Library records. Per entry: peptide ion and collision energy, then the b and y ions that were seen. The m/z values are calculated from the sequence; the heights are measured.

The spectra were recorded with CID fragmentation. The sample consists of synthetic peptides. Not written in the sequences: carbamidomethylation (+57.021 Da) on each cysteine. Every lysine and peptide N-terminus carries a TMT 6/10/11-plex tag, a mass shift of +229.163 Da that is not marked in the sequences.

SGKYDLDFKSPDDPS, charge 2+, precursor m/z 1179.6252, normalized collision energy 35
• 871.508	0.04 = b9^2
• 915.024	0.03 = b10^2
• 1009.572	0.07 = b5
• 1021.064	0.22 = b12^2
• 1078.578	1.00 = b13^2
• 1121.568	0.04 = y8
• 1122.656	0.02 = b6
• 1237.683	0.10 = b7
• 1349.679	0.02 = y10

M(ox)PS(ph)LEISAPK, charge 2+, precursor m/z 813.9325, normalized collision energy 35
• 376.276	0.44 = y1
• 377.206	0.63 = b1
• 473.328	1.00 = y2
• 474.258	0.19 = b2
• 493.808	0.02 = y7^2
• 544.366	0.21 = y3
• 625.833	0.05 = y9^2
• 631.398	0.45 = y4
• 641.257	0.07 = b3
• 744.482	0.36 = y5
• 754.341	0.06 = b4
• 873.524	0.20 = y6
• 883.383	0.14 = b5
• 986.608	0.25 = y7
• 996.467	0.20 = b6
• 1083.500	0.05 = b7
• 1153.607	0.37 = y8
• 1154.537	0.18 = b8
• 1250.660	0.50 = y9
• 1251.589	0.25 = b9

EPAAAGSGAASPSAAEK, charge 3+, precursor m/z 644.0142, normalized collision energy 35
• 359.213	0.06 = b1
• 376.276	0.26 = y1
• 416.242	0.39 = y6^2
• 456.266	0.06 = b2
• 459.758	0.24 = y7^2
• 495.277	0.05 = y8^2
• 505.318	0.29 = y2
• 527.303	0.10 = b3
• 530.795	0.04 = y9^2
• 559.306	0.07 = y10^2
• 576.355	0.35 = y3
• 598.340	0.18 = b4
• 602.822	0.05 = y11^2
• 631.333	0.06 = y12^2
• 647.393	0.04 = y4
• 669.377	0.33 = b5
• 702.370	0.01 = y14^2
• 726.398	0.05 = b6
• 734.425	0.13 = y5
• 786.415	0.01 = y16^2
• 813.430	0.11 = b7
• 831.477	1.00 = y6
• 870.452	0.06 = b8
• 918.509	0.29 = y7
• 941.489	0.13 = b9
• 989.547	0.07 = y8
• 1012.526	0.14 = b10
• 1099.558	0.25 = b11

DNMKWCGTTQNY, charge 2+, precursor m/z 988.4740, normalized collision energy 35
• 345.197	0.07 = b1
• 459.240	0.03 = b2
• 590.281	0.02 = b3
• 647.328	0.09 = b6^2
• 675.839	0.06 = b7^2
• 726.362	0.12 = b8^2
• 759.358	0.02 = y10^2
• 776.886	0.11 = b9^2
• 840.916	0.27 = b10^2
• 843.330	0.03 = y7
• 897.937	1.00 = b11^2
• 947.538	0.15 = b4
• 1029.409	0.02 = y8
• 1133.618	0.10 = b5
• 1293.648	0.04 = b6
• 1350.670	0.02 = b7
• 1386.667	0.03 = y9
• 1451.718	0.04 = b8
• 1517.708	0.02 = y10
• 1552.765	0.02 = b9
• 1631.751	0.06 = y11

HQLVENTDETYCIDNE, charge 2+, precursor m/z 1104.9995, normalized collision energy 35
• 367.229	0.09 = b1
• 377.130	0.03 = y3
• 490.214	0.05 = y4
• 495.288	0.18 = b2
• 583.804	0.19 = b8^2
• 608.372	0.36 = b3
• 648.325	0.27 = b9^2
• 650.245	0.22 = y5
• 698.849	0.46 = b10^2
• 707.440	0.68 = b4
• 780.381	0.28 = b11^2
• 813.308	0.10 = y6
• 836.483	0.60 = b5
• 860.396	0.90 = b12^2
• 914.356	0.09 = y7
• 916.938	0.29 = b13^2
• 950.526	0.36 = b6
• 974.451	0.81 = b14^2
• 1031.473	1.00 = b15^2
• 1043.399	0.10 = y8
• 1051.573	0.26 = b7
• 1158.426	0.03 = y9
• 1166.600	0.81 = b8
• 1259.473	0.04 = y10
• 1295.643	0.69 = b9
• 1373.516	0.05 = y11
• 1396.691	0.45 = b10
• 1502.559	0.08 = y12
• 1559.754	0.83 = b11
• 1601.627	0.03 = y13
• 1714.711	0.03 = y14
• 1719.785	0.13 = b12
• 1832.869	0.04 = b13
• 1842.770	0.03 = y15
• 1947.896	0.01 = b14

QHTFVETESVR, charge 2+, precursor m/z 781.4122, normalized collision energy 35
• 274.187	0.02 = y2
• 358.229	0.54 = b1
• 361.219	0.31 = y3
• 421.740	0.05 = b5^2
• 486.261	0.15 = b6^2
• 490.262	0.05 = y4
• 495.288	0.30 = b2
• 536.785	0.11 = b7^2
• 591.310	0.66 = y5
• 596.335	0.20 = b3
• 601.306	0.09 = b8^2
• 602.801	0.14 = y10^2
• 644.822	0.10 = b9^2
• 694.356	0.07 = b10^2
• 720.352	0.25 = y6
• 743.404	0.31 = b4
• 819.421	0.26 = y7
• 842.472	0.34 = b5
• 966.489	0.55 = y8
• 971.515	0.63 = b6
• 1067.537	0.63 = y9
• 1072.562	0.05 = b7
• 1201.605	0.29 = b8
• 1204.596	1.00 = y10
• 1288.637	0.06 = b9
• 1387.706	0.15 = b10

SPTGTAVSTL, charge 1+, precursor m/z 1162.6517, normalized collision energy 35
• 515.303	0.06 = b3
• 572.324	0.06 = b4
• 673.372	0.24 = b5
• 744.409	0.62 = b6
• 843.477	1.00 = b7
• 846.457	0.36 = y9
• 930.509	0.45 = b8
• 1031.557	0.38 = b9

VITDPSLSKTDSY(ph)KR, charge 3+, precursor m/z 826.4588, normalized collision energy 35
• 329.239	0.04 = b1
• 431.723	0.03 = y4^2
• 442.323	0.03 = b2
• 543.370	0.01 = b3
• 658.397	0.72 = b4
• 700.432	0.02 = b9^2
• 718.389	0.01 = y7^2
• 750.956	0.04 = b10^2
• 761.905	0.02 = y8^2
• 775.406	0.02 = y3
• 808.469	0.15 = b11^2
• 842.482	0.01 = b6
• 861.963	0.41 = y10^2
• 862.439	0.17 = y4
• 910.490	1.00 = y11^2
• 955.566	0.01 = b7
• 968.003	0.02 = y12^2
• 1018.527	0.03 = y13^2
• 1075.069	0.06 = y14^2
• 1078.513	0.01 = y6
• 1152.129	0.03 = b14^2
• 1615.931	0.02 = b11

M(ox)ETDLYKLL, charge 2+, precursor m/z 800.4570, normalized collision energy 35
• 377.206	0.05 = b1
• 506.248	0.10 = b2
• 602.444	0.18 = y3
• 607.296	0.03 = b3
• 678.368	0.35 = b7^2
• 722.323	0.49 = b4
• 734.910	0.80 = b8^2
• 765.507	0.10 = y4
• 835.407	0.08 = b5
• 878.591	1.00 = y5
• 993.618	0.13 = y6
• 998.470	0.09 = b6
• 1094.666	0.27 = y7
• 1223.708	0.16 = y8